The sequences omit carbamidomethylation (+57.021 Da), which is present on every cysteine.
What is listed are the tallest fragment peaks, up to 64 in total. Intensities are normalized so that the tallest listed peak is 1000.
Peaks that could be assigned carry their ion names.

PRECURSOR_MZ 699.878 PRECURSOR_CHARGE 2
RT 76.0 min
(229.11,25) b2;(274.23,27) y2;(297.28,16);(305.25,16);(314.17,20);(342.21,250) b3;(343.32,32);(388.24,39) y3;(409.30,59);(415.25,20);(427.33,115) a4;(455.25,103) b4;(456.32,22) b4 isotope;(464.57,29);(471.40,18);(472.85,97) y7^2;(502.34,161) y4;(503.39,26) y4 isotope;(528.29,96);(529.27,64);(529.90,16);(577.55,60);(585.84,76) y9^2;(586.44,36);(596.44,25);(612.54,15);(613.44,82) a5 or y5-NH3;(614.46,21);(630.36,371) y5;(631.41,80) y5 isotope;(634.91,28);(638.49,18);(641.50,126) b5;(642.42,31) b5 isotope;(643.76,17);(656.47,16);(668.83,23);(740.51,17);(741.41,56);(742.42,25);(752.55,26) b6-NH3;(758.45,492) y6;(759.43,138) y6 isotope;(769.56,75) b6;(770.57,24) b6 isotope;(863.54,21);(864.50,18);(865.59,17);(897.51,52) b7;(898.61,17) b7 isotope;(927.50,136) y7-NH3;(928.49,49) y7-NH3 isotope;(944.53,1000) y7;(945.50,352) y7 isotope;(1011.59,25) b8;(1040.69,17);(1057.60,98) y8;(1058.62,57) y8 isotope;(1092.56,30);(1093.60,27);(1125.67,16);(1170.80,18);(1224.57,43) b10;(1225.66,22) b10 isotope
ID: IDLIWQQNNVR, probability 99%
Monoisotopic mass: 1397.7415 Da
Share of listed intensity explained: 82%
Protein match: tRNA N6-adenosine threonylcarbamoyltransferase (tsaD, Q5ZZQ1)
Protein positions: 180-190
Species: Mesomycoplasma hyopneumoniae
Order not fixed by the main ion series: I1-D2

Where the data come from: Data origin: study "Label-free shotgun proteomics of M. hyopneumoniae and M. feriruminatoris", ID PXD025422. The study's record names Mesomycoplasma hyopneumoniae 232 and Mycoplasma feriruminatoris. Sample conditions: strain: 232; material: cells; medium: Hayflick medium without glucose with 0.5% sodium pyruvate; time: 48 h growth. The peptides result from digestion with trypsin. The instrument in this experiment was LTQ Orbitrap Velos; ions were fragmented by CID. Fragments were measured at unit resolution, so match them within 0.5 m/z.